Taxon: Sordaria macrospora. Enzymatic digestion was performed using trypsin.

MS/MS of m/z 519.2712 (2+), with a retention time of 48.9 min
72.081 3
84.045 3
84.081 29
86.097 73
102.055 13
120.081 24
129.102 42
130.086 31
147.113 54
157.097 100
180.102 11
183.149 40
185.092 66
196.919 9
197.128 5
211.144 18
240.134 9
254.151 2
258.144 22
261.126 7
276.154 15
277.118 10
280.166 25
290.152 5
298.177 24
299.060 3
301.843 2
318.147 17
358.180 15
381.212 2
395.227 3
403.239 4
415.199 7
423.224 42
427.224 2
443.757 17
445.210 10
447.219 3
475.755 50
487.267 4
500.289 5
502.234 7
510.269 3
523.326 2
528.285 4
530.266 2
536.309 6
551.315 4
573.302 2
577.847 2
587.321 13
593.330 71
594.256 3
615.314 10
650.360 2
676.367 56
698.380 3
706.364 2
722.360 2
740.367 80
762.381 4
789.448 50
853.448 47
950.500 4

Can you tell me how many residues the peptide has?
9 residues long.

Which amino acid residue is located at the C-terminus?
K (lysine).

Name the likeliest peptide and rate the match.
SPLM[+15.9949]GIFEK
Assignment confidence: 99%
Close rivals: none close

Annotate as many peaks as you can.
E-H2O immonium: 84.045
K-NH3 immonium: 84.081
L/I immonium: 86.097
E immonium: 102.055
F immonium: 120.081
y(1)-H2O: 129.102
y(1)-NH3: 130.086
y(1): 147.113
a(2): 157.097
int(PL-CO): 183.149
b(2): 185.092
int(PL): 211.144
y(2)-H2O: 258.144
int(LM[+15.9949]): 261.126
y(2): 276.154
int(FE): 277.118
b(3)-H2O: 280.166
b(3): 298.177
int(LM[+15.9949]G): 318.147
int(PLM[+15.9949]): 358.180
b(4)-CH4SO: 381.212
y(7)-CH4SO^2: 395.227
int(PLM[+15.9949]G): 415.199
y(3): 423.224
y(7)^2: 427.224
y(8)-CH4SO^2: 443.757
b(4): 445.210
y(8)^2: 475.755
p-CH4SO^2: 487.267
b(5): 502.234
p-H2O^2: 510.269
int(PLM[+15.9949]GI): 528.285
y(4): 536.309
b(6)-CH4SO: 551.315
a(6): 587.321
y(5): 593.330
b(6): 615.314
y(6)-CH4SO: 676.367
y(6)-H2O: 722.360
y(6): 740.367
b(7): 762.381
y(7)-CH4SO: 789.448
y(7): 853.448
y(8): 950.500

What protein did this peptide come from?
Rab GDP dissociation inhibitor (SMACR_01701, A0A8S9A132), residues 139 to 147.

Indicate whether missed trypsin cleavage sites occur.
None were missed.

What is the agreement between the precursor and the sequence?
Compared with the calculated m/z (519.2704), the error amounts to +1.5 ppm.